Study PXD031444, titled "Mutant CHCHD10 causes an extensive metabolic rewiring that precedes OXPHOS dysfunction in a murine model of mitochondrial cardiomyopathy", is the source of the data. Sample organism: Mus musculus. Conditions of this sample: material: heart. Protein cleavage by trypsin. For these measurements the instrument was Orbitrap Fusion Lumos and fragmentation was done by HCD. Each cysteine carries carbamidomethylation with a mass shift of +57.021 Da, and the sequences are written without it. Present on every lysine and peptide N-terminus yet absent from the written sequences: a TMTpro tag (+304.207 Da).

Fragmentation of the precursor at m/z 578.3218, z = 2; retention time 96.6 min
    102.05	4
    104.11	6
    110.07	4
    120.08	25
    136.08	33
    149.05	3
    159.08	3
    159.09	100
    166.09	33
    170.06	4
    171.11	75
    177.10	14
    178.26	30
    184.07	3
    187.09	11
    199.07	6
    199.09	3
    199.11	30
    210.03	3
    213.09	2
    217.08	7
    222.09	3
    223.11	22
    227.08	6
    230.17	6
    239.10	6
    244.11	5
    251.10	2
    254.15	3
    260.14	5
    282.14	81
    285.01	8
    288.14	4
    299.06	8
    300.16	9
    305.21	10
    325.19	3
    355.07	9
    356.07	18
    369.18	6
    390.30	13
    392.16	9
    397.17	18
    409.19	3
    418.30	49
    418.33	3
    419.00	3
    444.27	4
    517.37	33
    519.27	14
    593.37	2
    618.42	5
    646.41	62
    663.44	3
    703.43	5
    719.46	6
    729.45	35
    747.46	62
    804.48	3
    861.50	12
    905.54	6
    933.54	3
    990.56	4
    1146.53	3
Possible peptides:
1) IVETWGF (confident)
Elemental formula: C50[13C]7H83N9[15N]2O14
Cleavages seen: 6 of 6
Precursor neutral mass: 1154.629 Da
Termini: one end was not made by the enzyme
Ions assigned:
    102.05	4 E immonium
    104.11	6 ?
    110.07	4 ?
    120.08	25 F immonium
    136.08	33 ?
    149.05	3 ?
    159.08	3 ?
    159.09	100 W immonium
    166.09	33 y1
    170.06	4 ?
    171.11	75 ?
    177.10	14 ?
    178.26	30 ?
    184.07	3 ?
    187.09	11 ?
    199.07	6 ?
    199.09	3 ?
    199.11	30 ?
    210.03	3 ?
    213.09	2 ?
    217.08	7 ?
    222.09	3 ?
    223.11	22 y2
    227.08	6 ?
    230.17	6 ?
    239.10	6 ?
    244.11	5 int. WG
    251.10	2 ?
    254.15	3 ?
    260.14	5 int. TW-CO
    282.14	81 ?
    285.01	8 ?
    288.14	4 int. TW
    299.06	8 ?
    300.16	9 ?
    305.21	10 tag ion
    325.19	3 ?
    355.07	9 ?
    356.07	18 ?
    369.18	6 ?
    390.30	13 a1
    392.16	9 ?
    397.17	18 ?
    409.19	3 y3
    418.30	49 b1
    418.33	3 ?
    419.00	3 ?
    444.27	4 ?
    517.37	33 b2
    519.27	14 ?
    593.37	2 ?
    618.42	5 a3
    646.41	62 b3
    663.44	3 ?
    703.43	5 ?
    719.46	6 a4
    729.45	35 b4-H2O
    747.46	62 b4
    804.48	3 ?
    861.50	12 ?
    905.54	6 a5
    933.54	3 b5
    990.56	4 b6
    1146.53	3 ?